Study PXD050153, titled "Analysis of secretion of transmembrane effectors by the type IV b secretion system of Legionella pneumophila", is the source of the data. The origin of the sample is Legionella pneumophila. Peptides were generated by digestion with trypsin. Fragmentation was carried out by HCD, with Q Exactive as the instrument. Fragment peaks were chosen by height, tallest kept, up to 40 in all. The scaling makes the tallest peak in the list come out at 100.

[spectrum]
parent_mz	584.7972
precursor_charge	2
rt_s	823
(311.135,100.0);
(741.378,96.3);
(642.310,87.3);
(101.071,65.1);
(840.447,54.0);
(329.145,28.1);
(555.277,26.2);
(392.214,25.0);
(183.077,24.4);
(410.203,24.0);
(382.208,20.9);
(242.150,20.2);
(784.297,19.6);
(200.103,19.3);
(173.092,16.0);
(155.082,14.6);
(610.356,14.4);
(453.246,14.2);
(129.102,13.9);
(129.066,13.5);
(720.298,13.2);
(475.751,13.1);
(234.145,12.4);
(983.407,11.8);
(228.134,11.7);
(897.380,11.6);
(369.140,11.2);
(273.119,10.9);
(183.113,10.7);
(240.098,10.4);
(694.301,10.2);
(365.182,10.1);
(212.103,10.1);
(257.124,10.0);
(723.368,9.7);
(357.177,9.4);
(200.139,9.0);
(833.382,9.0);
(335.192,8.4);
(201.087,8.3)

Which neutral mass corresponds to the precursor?
Evaluating 2 × (m/z − 1.00728) gives 1167.580 Da.

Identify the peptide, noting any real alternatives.
1) EAQVVSYGTSK	0.99

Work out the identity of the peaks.
311.135: b3-H2O, 741.378: y7, 642.310: y6, 101.071: immonium Q, 840.447: y8, 329.145: b3, 555.277: y5, 392.214: y4, 183.077: b2-H2O, 410.203: b4-H2O, 200.103: internal-AQ, 173.092: a2, 129.102: y1-H2O, 475.751: y9-H2O^2, 234.145: y2, 228.134: internal-QV, 723.368: y7-H2O, 200.139: internal-QV-CO, 335.192: y3, 201.087: b2

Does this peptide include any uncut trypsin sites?
None were missed.

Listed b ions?
b2 and b3.

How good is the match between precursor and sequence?
+2.3 ppm, based on a calculated m/z of 584.7959.